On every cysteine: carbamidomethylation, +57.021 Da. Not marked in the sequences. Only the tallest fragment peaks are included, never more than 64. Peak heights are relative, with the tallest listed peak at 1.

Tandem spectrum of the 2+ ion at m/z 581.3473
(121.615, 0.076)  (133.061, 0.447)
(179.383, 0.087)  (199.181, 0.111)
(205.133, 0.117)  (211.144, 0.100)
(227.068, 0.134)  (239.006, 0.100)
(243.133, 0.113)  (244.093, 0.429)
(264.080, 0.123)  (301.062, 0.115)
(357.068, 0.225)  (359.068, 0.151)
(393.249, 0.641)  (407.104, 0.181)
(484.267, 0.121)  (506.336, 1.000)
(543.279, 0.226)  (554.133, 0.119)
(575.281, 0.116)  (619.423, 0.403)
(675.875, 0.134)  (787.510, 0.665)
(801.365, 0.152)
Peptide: IPPVVIPALEN [99%]
PTMs: none
Error: -0.4 ppm
Protein: DnaJ homolog subfamily A member 1 (LOC113500490, A0A7E5W8U8)
Protein's organism: Trichoplusia ni
Residues whose order the peaks leave open: I1-P2, P3-V5, P7-A8, L9-E10
Fragment annotation:
(121.615, 0.076)(n/a)  (133.061, 0.447)(y1)
(179.383, 0.087)(n/a)  (199.181, 0.111)(n/a)
(205.133, 0.117)(n/a)  (211.144, 0.100)(b2)
(227.068, 0.134)(n/a)  (239.006, 0.100)(n/a)
(243.133, 0.113)(int(LE))  (244.093, 0.429)(y2-H2O)
(264.080, 0.123)(n/a)  (301.062, 0.115)(n/a)
(357.068, 0.225)(n/a)  (359.068, 0.151)(n/a)
(393.249, 0.641)(int(PPVV))  (407.104, 0.181)(n/a)
(484.267, 0.121)(n/a)  (506.336, 1.000)(b5)
(543.279, 0.226)(y5)  (554.133, 0.119)(n/a)
(575.281, 0.116)(n/a)  (619.423, 0.403)(b6)
(675.875, 0.134)(n/a)  (787.510, 0.665)(b8)
(801.365, 0.152)(n/a)

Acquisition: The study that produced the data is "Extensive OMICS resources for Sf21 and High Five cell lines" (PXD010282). The study covers Spodoptera frugiperda and Trichoplusia ni. The sample: strain: High Five; material: cells; extract: tryptic peptides, high pH reversed-phase prefractionated; method: MaxQuant Andromeda peak list, HCD FTMS. Digested with trypsin. These are deconvoluted peaks, so an ion of higher charge, the precursor included, can appear at its 1+ m/z.